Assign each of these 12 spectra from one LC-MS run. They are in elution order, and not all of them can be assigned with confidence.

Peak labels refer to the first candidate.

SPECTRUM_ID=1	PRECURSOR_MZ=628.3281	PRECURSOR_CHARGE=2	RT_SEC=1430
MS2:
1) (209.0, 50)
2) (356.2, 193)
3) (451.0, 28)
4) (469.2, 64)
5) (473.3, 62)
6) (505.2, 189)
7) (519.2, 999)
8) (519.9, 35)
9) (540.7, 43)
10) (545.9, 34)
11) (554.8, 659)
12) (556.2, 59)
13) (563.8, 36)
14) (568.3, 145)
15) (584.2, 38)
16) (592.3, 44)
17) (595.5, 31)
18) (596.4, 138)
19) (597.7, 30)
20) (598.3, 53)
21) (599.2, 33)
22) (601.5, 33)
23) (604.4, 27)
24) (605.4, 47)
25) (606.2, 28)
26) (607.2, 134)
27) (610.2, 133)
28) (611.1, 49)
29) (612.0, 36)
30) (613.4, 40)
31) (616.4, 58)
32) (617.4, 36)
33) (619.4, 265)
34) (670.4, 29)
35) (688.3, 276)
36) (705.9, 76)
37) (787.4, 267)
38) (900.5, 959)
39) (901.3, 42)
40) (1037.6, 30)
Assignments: 356.2: y3, 469.2: y4, 568.3: y5, 688.3: b4, 787.4: b5, 900.5: b6, 1037.6: b7, 519.2: b7++, 554.8: b8++, 556.2: b3-NH3, 670.4: b4-H2O, 619.4: prec-H2O++, 901.3: b6 13C
Interpretation: [TMT6plex]-TQNDVLHAE
Est. probability: 99%
Calculated monoisotopic mass: 1254.6407 Da; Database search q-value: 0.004; Protein: Radixin (RDX, P35241); Organism: Homo sapiens

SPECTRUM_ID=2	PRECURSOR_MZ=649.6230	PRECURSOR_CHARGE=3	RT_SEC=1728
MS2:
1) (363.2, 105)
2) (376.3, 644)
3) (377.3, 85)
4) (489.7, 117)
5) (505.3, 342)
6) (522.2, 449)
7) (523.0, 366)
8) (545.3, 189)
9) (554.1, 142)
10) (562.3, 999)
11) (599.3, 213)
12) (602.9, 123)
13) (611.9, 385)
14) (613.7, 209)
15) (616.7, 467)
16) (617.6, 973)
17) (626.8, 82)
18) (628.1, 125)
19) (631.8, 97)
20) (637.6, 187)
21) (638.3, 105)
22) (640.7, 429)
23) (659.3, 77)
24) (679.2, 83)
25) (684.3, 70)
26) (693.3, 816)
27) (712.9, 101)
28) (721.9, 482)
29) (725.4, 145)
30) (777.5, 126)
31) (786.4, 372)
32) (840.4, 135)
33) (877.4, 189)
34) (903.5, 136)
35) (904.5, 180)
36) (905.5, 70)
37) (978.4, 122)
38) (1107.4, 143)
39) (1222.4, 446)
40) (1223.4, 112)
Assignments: 376.3: y1, 505.3: y2, 562.3: y3, 725.4: y4, 363.2: y4++, 840.4: y5, 877.4: b5, 978.4: b6, 489.7: b6++, 1107.4: b7, 554.1: b7++, 1222.4: b8, 611.9: b8++, 693.3: b9++, 721.9: b10++, 786.4: b11++, 602.9: b8-H2O++, 684.3: b9-H2O++, 712.9: b10-H2O++, 777.5: b11-H2O++, 545.3: y3-NH3 or b7-H2O++, 377.3: y1 13C, 1223.4: b8 13C
Interpretation: [TMT6plex]-TC[Carbamidomethyl]N[Ammonia-loss]C[Carbamidomethyl]ETEDYGEK[TMT6plex]
Est. probability: 70%

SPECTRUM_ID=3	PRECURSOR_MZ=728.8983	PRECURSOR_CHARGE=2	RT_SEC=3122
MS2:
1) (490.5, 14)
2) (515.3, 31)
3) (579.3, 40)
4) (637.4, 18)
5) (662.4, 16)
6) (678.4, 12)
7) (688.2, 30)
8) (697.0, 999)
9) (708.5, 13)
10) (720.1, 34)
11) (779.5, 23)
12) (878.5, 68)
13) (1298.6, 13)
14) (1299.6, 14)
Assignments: 637.4: y3, 708.5: y4, 779.5: y5, 878.5: y6, 579.3: b3, 678.4: b4, 720.1: prec-H2O++
Interpretation: [TMT6plex]-SM[Oxidation]DVAAFNK[TMT6plex]
Est. probability: 90%
Calculated monoisotopic mass: 1455.7797 Da; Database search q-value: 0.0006; Protein: Elongation factor 1-beta (EEF1B2, P24534); Organism: Homo sapiens

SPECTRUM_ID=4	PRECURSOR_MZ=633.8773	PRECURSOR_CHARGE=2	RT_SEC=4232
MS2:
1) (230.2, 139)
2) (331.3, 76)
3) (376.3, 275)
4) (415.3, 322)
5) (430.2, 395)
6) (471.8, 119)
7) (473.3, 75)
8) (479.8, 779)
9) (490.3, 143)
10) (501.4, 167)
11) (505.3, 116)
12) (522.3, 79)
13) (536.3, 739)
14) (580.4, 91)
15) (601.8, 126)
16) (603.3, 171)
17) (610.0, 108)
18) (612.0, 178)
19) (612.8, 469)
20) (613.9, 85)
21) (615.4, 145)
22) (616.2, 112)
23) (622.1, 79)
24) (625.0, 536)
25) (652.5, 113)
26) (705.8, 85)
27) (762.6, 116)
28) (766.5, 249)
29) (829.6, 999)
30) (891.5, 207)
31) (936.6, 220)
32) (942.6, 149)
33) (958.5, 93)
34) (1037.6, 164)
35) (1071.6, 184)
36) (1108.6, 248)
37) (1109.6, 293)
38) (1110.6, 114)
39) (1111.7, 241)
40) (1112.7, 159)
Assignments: 376.3: y1, 505.3: y2, 652.5: y3, 766.5: y4, 936.6: y6, 331.3: b1, 501.4: b3, 615.4: b4, 762.6: b5, 891.5: b6, 473.3: a3, 625.0: prec-H2O++
Interpretation: [TMT6plex]-TGINFEK[TMT6plex]
Est. probability: 98%
Calculated monoisotopic mass: 1265.7385 Da; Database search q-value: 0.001

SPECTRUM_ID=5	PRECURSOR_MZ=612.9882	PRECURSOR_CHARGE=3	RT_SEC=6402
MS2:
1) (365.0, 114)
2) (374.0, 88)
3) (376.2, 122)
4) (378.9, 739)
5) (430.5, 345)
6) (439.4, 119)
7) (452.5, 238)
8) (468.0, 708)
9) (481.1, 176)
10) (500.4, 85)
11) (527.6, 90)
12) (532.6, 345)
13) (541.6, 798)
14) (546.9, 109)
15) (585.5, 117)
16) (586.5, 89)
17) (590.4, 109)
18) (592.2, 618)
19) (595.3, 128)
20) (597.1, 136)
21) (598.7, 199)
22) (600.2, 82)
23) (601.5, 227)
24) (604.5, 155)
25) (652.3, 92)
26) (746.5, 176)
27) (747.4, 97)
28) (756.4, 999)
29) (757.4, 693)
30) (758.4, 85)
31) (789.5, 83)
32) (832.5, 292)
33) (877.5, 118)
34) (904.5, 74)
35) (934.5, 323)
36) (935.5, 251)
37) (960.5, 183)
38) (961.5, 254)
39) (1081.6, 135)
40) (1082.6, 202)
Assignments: 756.4: y6, 378.9: y6++, 452.5: y7++, 960.5: y8, 481.1: y8++, 597.1: y10++, 746.5: b5, 877.5: b6, 934.5: b7, 468.0: b7++, 1081.6: b8, 541.6: b8++, 532.6: b8-H2O++, 747.4: b5 13C
Interpretation: [TMT6plex]-SLSQTMGFPQDQIR
Est. probability: 90%
Calculated monoisotopic mass: 1835.9403 Da; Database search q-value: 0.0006; Protein: Ubiquitin carboxyl-terminal hydrolase 7 (USP7, Q93009); Organism: Homo sapiens

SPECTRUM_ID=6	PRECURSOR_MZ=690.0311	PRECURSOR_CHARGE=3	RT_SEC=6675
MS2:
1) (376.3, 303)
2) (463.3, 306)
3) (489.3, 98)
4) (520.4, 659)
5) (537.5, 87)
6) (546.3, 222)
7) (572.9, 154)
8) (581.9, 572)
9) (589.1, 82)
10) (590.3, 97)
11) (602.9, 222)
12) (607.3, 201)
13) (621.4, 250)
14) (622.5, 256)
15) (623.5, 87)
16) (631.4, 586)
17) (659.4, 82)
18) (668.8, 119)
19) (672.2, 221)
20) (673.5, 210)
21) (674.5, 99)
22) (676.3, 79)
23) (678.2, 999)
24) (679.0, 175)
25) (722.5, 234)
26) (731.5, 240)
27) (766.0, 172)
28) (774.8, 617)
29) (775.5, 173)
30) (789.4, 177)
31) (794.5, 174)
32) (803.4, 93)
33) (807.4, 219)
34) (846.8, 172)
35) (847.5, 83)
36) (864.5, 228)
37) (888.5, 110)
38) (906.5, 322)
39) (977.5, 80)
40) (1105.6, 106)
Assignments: 376.3: y1, 463.3: y2, 520.4: y3, 621.4: y4, 864.5: y6, 546.3: y8++, 581.9: y9++, 631.4: y10++, 731.5: y12++, 607.3: b5, 807.4: b7, 906.5: b8, 977.5: b9, 489.3: b9++, 1105.6: b10, 602.9: b11++, 774.8: b14++, 803.4: b15++, 537.5: y8-H2O++, 572.9: y9-H2O++, 622.5: y10-H2O++, 722.5: y12-H2O++, 590.3: b5-NH3, 676.3: b6-H2O, 789.4: b7-H2O, 888.5: b8-H2O, 766.0: b14-H2O++, 794.5: b15-H2O++
Interpretation: QSYDISIVAQVDQTGSK[TMT6plex]
Est. probability: 99%
Calculated monoisotopic mass: 2067.0687 Da; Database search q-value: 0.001; Protein: Histone-arginine methyltransferase CARM1 (CARM1, Q86X55); Organism: Homo sapiens

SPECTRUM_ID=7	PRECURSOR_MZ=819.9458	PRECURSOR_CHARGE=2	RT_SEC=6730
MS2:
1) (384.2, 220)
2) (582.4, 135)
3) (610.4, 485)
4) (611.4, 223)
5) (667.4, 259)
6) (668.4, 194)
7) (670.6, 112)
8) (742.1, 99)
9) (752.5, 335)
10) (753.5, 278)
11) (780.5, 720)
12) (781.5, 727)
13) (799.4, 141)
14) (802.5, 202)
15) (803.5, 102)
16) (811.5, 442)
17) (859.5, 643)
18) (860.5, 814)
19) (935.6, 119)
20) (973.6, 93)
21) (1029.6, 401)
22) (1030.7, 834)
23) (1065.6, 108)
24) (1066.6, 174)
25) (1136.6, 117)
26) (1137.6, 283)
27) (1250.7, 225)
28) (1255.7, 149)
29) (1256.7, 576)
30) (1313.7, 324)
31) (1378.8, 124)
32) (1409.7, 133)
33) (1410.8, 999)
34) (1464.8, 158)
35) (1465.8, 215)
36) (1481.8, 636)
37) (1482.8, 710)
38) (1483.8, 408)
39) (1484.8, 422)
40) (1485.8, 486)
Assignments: 859.5: y9, 1029.6: y11, 1255.7: y13, 384.2: b2, 610.4: b4, 667.4: b5, 780.5: b6, 1065.6: b9, 1136.6: b10, 1464.8: b14, 582.4: a4, 752.5: a6, 611.4: b4 13C
Interpretation: [TMT6plex]-PGPEGLPGMALGASR
Est. probability: 99%
Calculated monoisotopic mass: 1637.8762 Da; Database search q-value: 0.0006; Protein: Tumor necrosis factor alpha-induced protein 3 (TNFAIP3, P21580); Organism: Homo sapiens

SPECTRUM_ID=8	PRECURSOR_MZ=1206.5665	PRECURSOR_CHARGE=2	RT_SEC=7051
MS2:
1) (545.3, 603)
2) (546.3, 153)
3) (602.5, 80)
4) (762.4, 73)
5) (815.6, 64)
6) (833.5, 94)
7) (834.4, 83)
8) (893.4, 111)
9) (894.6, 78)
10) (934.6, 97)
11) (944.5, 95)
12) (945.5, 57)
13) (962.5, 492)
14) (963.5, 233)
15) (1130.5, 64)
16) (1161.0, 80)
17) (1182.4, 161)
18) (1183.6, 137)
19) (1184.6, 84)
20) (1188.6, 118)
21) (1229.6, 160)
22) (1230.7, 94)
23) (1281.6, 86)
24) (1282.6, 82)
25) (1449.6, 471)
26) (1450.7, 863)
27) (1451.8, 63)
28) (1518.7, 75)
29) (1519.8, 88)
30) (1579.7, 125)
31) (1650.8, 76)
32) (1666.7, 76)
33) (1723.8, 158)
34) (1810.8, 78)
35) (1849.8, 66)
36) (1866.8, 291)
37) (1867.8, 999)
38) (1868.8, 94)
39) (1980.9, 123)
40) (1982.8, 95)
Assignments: 762.4: y7, 893.4: y8, 1182.4: y10, 1281.6: y11, 1449.6: y13, 962.5: b8, 1130.5: b10, 1229.6: b11, 1518.7: b13, 944.5: b8-H2O, 545.3: y5 or b3, 833.5: b7 or y15++, 1866.8: y18 or b16, 894.6: y8 13C, 963.5: b8 13C, 1183.6: y10 13C, 1230.7: b11 13C, 1282.6: y11 13C, 1519.8: b13 13C
Interpretation: [TMT6plex]-SLDGSGSEPAVC[Carbamidomethyl]EMC[Carbamidomethyl]GIVGTR selected as M+1
Est. probability: 90%
Calculated monoisotopic mass: 2410.1130 Da; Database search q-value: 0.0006; Protein: Lethal(3)malignant brain tumor-like protein 2 (L3MBTL2, Q969R5); Organism: Homo sapiens

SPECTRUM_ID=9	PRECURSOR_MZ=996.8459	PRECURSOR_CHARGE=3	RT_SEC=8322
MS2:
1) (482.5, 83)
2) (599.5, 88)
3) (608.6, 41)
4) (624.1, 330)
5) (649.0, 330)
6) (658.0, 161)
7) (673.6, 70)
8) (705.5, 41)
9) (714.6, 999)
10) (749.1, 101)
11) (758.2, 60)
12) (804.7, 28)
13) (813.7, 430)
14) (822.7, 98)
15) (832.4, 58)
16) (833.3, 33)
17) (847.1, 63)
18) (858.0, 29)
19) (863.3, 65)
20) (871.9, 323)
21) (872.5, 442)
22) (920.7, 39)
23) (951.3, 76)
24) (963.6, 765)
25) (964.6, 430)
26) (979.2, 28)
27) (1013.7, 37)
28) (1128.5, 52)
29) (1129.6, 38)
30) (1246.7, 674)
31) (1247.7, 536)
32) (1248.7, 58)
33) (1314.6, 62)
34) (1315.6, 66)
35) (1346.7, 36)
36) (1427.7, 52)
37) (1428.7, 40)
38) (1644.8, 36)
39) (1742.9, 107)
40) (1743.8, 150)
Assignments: 963.6: y7, 482.5: y7++, 1246.7: y10, 624.1: y10++, 673.6: y11++, 832.4: b6, 1128.5: b9, 1314.6: b11, 658.0: b11++, 1427.7: b12, 714.6: b12++, 758.2: b13++, 822.7: b14++, 1742.9: b15, 871.9: b15++, 920.7: b16++, 1013.7: b18++, 599.5: b10-H2O++, 705.5: b12-H2O++, 749.1: b13-H2O++, 813.7: b14-H2O++, 833.3: b6 13C, 964.6: y7 13C, 1129.6: b9 13C, 1247.7: y10 13C, 1428.7: b12 13C
Interpretation: [TMT6plex]-PGSNC[Carbamidomethyl]SPAQSVLSEVPSVPTNGM[Oxidation]AK[TMT6plex]
Est. probability: 90%
Calculated monoisotopic mass: 2987.5098 Da; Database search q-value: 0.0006; Protein: Ubiquitin-like modifier-activating enzyme 1 (UBA1, P22314); Organism: Homo sapiens

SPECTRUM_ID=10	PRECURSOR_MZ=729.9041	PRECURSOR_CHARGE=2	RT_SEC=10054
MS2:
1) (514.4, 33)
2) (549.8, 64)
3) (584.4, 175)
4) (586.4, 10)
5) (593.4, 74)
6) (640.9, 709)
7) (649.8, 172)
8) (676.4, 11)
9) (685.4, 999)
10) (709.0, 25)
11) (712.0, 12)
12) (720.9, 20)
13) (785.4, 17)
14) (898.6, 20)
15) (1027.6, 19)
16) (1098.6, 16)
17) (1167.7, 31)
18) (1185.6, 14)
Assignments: 586.4: b3, 898.6: b6, 1027.6: b7, 1098.6: b8, 1185.6: b9, 1167.7: b9-H2O, 720.9: prec-H2O++
Interpretation: [TMT6plex]-DQIAQLEASLAA
Est. probability: 90%
Calculated monoisotopic mass: 1457.7929 Da; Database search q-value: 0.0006; Protein: Lamin-B1 (LMNB1, P20700); Organism: Homo sapiens

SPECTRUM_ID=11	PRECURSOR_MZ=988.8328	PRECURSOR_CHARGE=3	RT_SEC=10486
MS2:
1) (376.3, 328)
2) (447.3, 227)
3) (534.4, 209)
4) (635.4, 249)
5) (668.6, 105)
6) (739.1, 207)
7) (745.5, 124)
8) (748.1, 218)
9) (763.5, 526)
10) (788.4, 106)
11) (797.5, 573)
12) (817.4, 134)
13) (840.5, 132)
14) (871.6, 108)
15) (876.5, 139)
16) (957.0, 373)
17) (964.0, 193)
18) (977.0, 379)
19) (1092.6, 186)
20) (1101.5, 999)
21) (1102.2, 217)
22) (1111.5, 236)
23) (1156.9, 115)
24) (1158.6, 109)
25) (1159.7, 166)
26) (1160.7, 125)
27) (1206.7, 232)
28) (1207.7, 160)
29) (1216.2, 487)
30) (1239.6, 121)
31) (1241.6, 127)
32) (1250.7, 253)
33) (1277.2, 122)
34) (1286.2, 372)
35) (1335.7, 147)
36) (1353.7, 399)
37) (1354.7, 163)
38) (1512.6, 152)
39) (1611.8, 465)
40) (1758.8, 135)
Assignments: 376.3: y1, 447.3: y2, 534.4: y3, 635.4: y4, 763.5: y5, 876.5: y6, 1206.7: y9, 1353.7: y10, 840.5: b4, 1111.5: b7, 1239.6: b8, 1512.6: b11, 1611.8: b12, 1758.8: b13, 1101.5: b17++, 1216.2: b19++, 745.5: y5-H2O, 1335.7: y10-H2O, 748.1: b11-H2O++, 1092.6: b17-H2O++, 1250.7: b20-H2O++, 1286.2: b21-H2O++, 1207.7: y9 13C
Interpretation: [TMT6plex]-C[Carbamidomethyl]WYTGTLQDGTVFDTNIQTSAK[TMT6plex]
Est. probability: 99%
Calculated monoisotopic mass: 2963.4741 Da; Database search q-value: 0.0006; Protein: Peptidyl-prolyl cis-trans isomerase FKBP3 (FKBP3, Q00688); Organism: Homo sapiens

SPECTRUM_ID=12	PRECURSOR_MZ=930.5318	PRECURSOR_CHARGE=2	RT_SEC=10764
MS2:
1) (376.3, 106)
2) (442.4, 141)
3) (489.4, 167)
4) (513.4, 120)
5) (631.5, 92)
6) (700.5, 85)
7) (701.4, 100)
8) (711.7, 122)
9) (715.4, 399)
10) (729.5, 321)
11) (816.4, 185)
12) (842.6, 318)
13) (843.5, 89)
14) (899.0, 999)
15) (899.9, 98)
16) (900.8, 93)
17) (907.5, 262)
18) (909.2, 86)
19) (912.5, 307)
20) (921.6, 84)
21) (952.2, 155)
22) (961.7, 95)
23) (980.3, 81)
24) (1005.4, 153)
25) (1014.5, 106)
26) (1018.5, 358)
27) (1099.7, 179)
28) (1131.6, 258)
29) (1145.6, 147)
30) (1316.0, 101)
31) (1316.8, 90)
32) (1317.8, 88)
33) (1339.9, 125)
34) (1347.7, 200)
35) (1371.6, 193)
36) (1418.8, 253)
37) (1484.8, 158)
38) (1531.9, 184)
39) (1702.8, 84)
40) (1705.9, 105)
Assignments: 376.3: y1, 489.4: y2, 715.4: y4, 961.7: y6, 1018.5: y7, 1131.6: y8, 1347.7: y10, 1418.8: y11, 1531.9: y12, 442.4: b2, 513.4: b3, 729.5: b5, 842.6: b6, 1014.5: b8, 1145.6: b9, 1371.6: b11, 1484.8: b12, 701.4: a5, 921.6: prec-H2O++, 843.5: b6 13C
Interpretation: [TMT6plex]-VIASELGS[Formyl]MPELK[TMT6plex]
Est. probability: 90%
Calculated monoisotopic mass: 1859.0480 Da; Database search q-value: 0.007; Protein: Leucine--tRNA ligase, cytoplasmic (LARS1, Q9P2J5); Organism: Homo sapiens

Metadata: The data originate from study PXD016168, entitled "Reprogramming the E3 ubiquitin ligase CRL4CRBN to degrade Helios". Species sampled: Homo sapiens. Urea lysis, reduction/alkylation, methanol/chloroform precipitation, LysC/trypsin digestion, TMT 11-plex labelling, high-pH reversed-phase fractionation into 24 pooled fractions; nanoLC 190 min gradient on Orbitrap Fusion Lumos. enzyme=trypsin. Acquisition details: instrument Orbitrap Fusion Lumos, fragmentation CID. The fragment scans are low resolution (about ±0.5 m/z).